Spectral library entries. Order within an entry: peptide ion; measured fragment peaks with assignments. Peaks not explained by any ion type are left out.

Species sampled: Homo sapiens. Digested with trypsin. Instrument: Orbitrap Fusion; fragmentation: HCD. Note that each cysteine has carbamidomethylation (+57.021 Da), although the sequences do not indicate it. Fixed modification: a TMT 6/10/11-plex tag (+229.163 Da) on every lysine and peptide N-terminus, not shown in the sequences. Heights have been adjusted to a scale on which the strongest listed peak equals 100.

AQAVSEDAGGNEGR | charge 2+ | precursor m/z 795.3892
660.305, 100% <y7>
230.170, 97% <intact tag>
930.472, 48% <b7>
429.266, 44% <b2>
232.140, 42% <y2>
301.206, 42% <b1>
500.301, 39% <b3>
599.371, 35% <b4>
175.119, 28% <y1>
991.417, 26% <y10>
273.212, 26% <a1>
158.092, 21% <y1-NH3>
775.336, 21% <y8>
472.312, 19% <a3>
1161.517, 18% <y12>
1090.470, 17% <y11>
786.882, 15% <precursor-NH3++>
1289.556, 14% <y13>
1115.557, 12% <b10>
815.444, 11% <b6>
686.401, 11% <b5>
1272.550, 10% <y13-NH3>
401.269, 9% <a2>
1001.505, 9% <b8>
589.272, 8% <y6>
458.197, 7% <y4-NH3>
Reliability: 99%